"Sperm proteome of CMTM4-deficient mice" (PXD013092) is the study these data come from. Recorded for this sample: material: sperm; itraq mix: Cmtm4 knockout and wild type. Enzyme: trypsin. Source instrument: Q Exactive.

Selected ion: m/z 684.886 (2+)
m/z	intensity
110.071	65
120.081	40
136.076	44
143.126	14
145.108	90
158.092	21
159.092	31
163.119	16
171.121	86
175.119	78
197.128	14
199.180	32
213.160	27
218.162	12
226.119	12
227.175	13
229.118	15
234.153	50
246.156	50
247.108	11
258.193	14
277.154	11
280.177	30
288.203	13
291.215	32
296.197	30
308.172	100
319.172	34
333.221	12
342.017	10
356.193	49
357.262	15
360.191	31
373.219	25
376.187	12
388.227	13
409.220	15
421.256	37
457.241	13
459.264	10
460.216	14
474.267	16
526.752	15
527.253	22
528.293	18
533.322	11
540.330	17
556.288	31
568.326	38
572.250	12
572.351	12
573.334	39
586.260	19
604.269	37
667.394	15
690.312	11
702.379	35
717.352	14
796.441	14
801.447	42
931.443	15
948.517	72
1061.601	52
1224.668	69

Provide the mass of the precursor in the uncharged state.
Computed: 1367.757 Da. Method: (m/z − 1.00728) × 2.

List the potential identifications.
{"[+144.1021]-YIFVEVTPTR": "99%"}

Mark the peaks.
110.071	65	?
120.081	40	immonium F
136.076	44	immonium Y
143.126	14	?
145.108	90	tag ion
158.092	21	y1-NH3
159.092	31	?
163.119	16	?
171.121	86	?
175.119	78	y1
197.128	14	?
199.180	32	?
213.160	27	?
218.162	12	?
226.119	12	?
227.175	13	?
229.118	15	VE internal
234.153	50	?
246.156	50	?
247.108	11	?
258.193	14	?
277.154	11	?
280.177	30	a1
288.203	13	?
291.215	32	?
296.197	30	?
308.172	100	b1
319.172	34	?
333.221	12	?
342.017	10	?
356.193	49	y3-NH3
357.262	15	?
360.191	31	?
373.219	25	y3
376.187	12	FVE internal
388.227	13	?
409.220	15	?
421.256	37	b2
457.241	13	y4-NH3
459.264	10	?
460.216	14	?
474.267	16	y4
526.752	15	?
527.253	22	?
528.293	18	?
533.322	11	?
540.330	17	a3
556.288	31	?
568.326	38	b3
572.250	12	?
572.351	12	?
573.334	39	y5
586.260	19	?
604.269	37	?
667.394	15	b4
690.312	11	?
702.379	35	y6
717.352	14	?
796.441	14	b5
801.447	42	y7
931.443	15	?
948.517	72	y8
1061.601	52	y9
1224.668	69	?

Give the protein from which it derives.
Mitochondrial import inner membrane translocase subunit Tim21 (Timm21, Q8CCM6), residues 223 to 232.

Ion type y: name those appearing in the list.
y1, y3, y4, y5, y6, y7, y8 and y9.

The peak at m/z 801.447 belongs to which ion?
m/z 801.447 corresponds to y7, i.e. the last 7 residues (VEVTPTR), charge 1+.

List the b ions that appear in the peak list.
b1, b2, b3, b4 and b5.